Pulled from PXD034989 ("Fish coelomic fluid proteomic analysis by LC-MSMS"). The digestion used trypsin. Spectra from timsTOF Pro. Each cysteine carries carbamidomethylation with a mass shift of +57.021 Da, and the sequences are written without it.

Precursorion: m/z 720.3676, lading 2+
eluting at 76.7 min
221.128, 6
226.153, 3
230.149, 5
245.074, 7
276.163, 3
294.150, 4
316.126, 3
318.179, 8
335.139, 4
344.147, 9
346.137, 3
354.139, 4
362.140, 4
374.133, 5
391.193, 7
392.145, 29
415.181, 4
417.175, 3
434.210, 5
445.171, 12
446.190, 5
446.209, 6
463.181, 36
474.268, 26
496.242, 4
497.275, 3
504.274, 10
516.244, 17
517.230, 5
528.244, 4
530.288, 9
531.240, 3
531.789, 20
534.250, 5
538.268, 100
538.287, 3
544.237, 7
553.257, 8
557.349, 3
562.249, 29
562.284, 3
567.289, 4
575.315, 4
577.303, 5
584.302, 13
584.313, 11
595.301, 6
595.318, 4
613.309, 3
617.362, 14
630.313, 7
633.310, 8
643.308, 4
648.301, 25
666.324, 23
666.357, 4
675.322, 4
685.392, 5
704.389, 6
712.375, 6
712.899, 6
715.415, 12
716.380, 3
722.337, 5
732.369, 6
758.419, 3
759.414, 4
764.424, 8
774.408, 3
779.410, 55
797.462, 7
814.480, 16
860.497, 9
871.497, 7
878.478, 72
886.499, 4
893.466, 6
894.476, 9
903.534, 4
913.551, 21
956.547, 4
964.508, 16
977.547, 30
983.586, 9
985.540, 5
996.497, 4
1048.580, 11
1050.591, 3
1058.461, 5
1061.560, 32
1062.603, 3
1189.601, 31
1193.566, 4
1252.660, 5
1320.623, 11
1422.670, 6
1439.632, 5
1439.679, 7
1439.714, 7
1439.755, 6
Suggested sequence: EDFAVVLQPFM(+15.99)K [very strong, 99%]
PTMs: oxidation on M11
Formula: C67H102N14O19S
Theoretical neutral mass: 1438.7166 Da
Precursor mass error: +2.8 ppm
Bonds covered: 8 of 11
Precursor neutral mass: 1438.721 Da
Residues the ladder does not order: E1-D2, P9-F10, M11-K12
Peaks accounted for: {"y4": 538.268, "y7": 878.478, "y6": 779.410, "b4": 463.181, "y8": 977.547, "b5": 562.249, "b3": 392.145, "y4-CH4SO": 474.268, "y5": 666.324, "y8-CH4SO": 913.551, "y7-CH4SO": 814.480, "b4-H2O": 445.171, "y6-CH4SO": 715.415, "y9": 1048.580, "internal-FAV": 318.179, "b5-H2O": 544.237, "b2": 245.074, "precursor": 1439.714, "b3-H2O": 374.133, "y2-CH4SO": 230.149, "b6-H2O": 643.308, "y2": 294.150, "b7": 774.408}
Further peaks fit a co-eluting peptide: TFEPAEFIIDTR, charge 2, m/z 719.87; its peaks: y2 276.163, y3 391.193, y4 504.274, y5 617.362, y6 764.424, y7 893.466, y8 964.508, y9 1061.560